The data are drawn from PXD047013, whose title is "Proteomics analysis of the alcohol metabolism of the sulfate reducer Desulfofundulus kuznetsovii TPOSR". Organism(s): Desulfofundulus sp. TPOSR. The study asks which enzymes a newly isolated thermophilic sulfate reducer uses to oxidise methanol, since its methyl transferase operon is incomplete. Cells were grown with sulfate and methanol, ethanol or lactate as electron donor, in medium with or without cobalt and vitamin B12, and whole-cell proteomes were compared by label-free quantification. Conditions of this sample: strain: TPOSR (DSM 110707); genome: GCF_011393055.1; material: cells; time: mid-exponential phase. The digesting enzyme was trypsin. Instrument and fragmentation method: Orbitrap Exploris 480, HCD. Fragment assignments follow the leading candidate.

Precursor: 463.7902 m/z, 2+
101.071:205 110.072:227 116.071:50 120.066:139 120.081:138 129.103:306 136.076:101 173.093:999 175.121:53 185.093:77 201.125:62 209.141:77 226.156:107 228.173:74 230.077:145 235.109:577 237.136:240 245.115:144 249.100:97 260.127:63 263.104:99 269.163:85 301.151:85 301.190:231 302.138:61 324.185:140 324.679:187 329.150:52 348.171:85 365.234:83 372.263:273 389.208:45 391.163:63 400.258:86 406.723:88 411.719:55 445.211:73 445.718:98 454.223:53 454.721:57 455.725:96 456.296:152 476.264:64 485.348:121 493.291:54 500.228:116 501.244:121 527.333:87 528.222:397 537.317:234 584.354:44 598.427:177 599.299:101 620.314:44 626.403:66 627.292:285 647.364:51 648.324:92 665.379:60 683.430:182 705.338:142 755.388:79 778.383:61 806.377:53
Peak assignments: {"372.263": "y3", "485.348": "y4", "598.427": "y5", "230.077": "b3", "329.150": "b4", "129.103": "y1-H2O", "537.317": "b6-H2O", "301.151": "a4"}
Proposed peptide: GGDVIIPKK, probability 70% or something unlisted, probability 30%